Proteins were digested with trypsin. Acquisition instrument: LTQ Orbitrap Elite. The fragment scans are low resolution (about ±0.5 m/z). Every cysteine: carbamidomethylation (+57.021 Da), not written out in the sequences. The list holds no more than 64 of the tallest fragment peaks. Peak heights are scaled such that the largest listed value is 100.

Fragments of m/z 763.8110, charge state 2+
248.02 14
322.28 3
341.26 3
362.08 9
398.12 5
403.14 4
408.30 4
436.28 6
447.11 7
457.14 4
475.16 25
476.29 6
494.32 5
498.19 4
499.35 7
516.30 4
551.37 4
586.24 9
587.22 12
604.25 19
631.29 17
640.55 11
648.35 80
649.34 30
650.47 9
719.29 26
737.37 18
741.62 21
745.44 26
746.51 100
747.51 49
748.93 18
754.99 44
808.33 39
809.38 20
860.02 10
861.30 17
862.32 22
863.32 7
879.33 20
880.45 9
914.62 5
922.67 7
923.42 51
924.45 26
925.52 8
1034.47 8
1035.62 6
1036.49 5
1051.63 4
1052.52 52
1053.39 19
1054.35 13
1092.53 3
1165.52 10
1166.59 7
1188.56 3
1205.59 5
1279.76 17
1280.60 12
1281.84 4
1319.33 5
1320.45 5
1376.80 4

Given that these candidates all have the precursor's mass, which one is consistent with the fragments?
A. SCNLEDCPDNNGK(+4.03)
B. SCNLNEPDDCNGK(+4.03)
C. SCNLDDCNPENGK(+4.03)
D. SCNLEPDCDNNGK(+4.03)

A

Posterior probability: 99%
Marked peaks:
248.02  b2
322.28  y3
362.08  b3
436.28  y4
457.14  b4-H2O
475.16  b4
476.29  b4 isotope
551.37  y5
586.24  b5-H2O
587.22  b5-NH3
604.25  b5
631.29  y6-NH3 or y11-H2O++
640.55  y11++
648.35  y6
649.34  y6 isotope
719.29  b6
754.99  precursor-H2O++
808.33  y7
809.38  y7 isotope
861.30  b7-H2O
862.32  b7-NH3
863.32  b7-NH3 isotope
879.33  b7
880.45  b7 isotope
923.42  y8
924.45  y8 isotope
1034.47  y9-H2O
1035.62  y9-H2O isotope
1052.52  y9
1053.39  y9 isotope
1165.52  y10
1166.59  y10 isotope
1188.56  b10-NH3
1205.59  b10
1279.76  y11
1280.60  y11 isotope